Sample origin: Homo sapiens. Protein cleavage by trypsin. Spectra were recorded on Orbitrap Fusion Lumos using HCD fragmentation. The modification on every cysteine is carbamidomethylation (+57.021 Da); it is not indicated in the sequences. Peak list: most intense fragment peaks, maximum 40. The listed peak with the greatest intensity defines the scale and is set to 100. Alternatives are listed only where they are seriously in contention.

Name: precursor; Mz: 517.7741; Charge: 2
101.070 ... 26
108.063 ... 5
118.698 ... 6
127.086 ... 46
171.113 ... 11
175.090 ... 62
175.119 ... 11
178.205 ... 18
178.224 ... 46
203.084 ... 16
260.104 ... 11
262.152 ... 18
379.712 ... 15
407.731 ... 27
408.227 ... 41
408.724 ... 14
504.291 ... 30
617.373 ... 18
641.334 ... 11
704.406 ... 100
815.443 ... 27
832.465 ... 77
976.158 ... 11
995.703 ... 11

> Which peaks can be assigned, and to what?
704.406,y5
832.465,y6
175.090,a2
408.227,y6-NH3++
504.291,y3
407.731,y6-H2O++
815.443,y6-NH3
101.070,immonium Q
262.152,y2
617.373,y4
203.084,b2
175.119,y1

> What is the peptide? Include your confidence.
AMQSLK(gg)SR (confidence 99%)

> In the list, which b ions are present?
b2.

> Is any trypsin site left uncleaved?
The peptide contains none.

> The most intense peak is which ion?
The peak at m/z 704.406 comes from y5, that is, the last 5 residues (SLKSR), charge 1+.

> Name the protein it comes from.
Putative ribosomal protein eS10-like (RPS10P5, Q9NQ39), residues 48 to 55 (other genes whose proteins hold it: 1).